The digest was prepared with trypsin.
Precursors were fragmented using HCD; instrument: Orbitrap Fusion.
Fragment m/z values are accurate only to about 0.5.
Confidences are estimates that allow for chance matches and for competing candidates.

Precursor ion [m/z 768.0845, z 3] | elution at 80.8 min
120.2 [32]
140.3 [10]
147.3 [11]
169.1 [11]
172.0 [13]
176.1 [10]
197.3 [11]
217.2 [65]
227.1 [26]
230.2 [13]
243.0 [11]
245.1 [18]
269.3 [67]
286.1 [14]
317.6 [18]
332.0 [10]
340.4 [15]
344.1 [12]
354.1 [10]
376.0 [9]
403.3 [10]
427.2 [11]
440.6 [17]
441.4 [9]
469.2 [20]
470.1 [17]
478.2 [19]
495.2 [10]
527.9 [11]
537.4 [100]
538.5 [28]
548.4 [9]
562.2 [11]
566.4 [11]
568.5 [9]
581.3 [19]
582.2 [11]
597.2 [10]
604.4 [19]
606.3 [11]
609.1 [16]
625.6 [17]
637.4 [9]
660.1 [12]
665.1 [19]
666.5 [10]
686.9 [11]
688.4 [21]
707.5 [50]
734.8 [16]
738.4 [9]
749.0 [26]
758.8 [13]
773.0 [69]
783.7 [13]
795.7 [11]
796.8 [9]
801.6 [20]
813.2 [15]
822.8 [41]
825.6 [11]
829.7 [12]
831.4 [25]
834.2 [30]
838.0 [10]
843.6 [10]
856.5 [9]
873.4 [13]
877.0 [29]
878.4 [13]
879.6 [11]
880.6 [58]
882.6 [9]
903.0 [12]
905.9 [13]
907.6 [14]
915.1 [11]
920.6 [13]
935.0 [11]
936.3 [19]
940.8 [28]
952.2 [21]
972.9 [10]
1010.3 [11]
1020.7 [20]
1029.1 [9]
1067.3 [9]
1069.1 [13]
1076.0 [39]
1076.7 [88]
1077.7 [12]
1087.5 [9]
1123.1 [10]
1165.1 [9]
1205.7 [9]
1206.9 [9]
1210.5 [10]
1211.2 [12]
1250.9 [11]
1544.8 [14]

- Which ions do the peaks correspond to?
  [(147.3, "y1"), (597.2, "y5"), (880.6, "y8"), (1076.7, "y10"), (1205.7, "y11"), (660.1, "y12++"), (1544.8, "y14"), (773.0, "y14++"), (822.8, "y15++"), (245.1, "b2"), (227.1, "b2-H2O"), (217.2, "a2"), (1077.7, "y10 isotope")]

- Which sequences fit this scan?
  MLATLEVPELEPVPADHVLTK - 0.99

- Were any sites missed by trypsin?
  It has none.

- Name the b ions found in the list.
  b2.